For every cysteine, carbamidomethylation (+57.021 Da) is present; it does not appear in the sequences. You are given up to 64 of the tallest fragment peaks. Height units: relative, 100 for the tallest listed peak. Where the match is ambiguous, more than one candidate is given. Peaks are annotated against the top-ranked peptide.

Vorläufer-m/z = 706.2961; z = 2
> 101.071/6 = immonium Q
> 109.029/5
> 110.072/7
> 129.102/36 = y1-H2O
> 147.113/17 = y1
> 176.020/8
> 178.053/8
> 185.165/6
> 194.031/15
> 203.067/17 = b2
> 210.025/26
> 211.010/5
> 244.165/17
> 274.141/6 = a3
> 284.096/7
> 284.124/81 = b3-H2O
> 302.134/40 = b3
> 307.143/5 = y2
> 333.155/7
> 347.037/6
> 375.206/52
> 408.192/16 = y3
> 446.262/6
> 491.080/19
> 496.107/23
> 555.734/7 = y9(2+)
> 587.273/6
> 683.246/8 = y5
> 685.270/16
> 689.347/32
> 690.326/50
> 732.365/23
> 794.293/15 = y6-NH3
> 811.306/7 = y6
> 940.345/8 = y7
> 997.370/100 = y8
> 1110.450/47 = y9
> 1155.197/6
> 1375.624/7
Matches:
  DSVIGEQCDTCK 99%
Modifications: only the fixed ones | Matched intensity: 54% | Backbone bonds with an ion: 9 of 11 | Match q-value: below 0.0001 | Protein match: Terribly reduced optic lobes, isoform BD (trol, A0ACD4DAU3) | Protein positions: 2014-2025 | Organism: Drosophila melanogaster | Observed mass: 1410.578 Da | Stretches of unproven order: D1-S2, C8-D9

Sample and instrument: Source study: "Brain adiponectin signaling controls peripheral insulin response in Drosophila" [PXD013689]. Biological source: Drosophila melanogaster. Conditions of this sample: material: whole larvae lysate; extract: anti-Myc immunoprecipitation. Protease used: trypsin. Spectra were acquired on Q Exactive.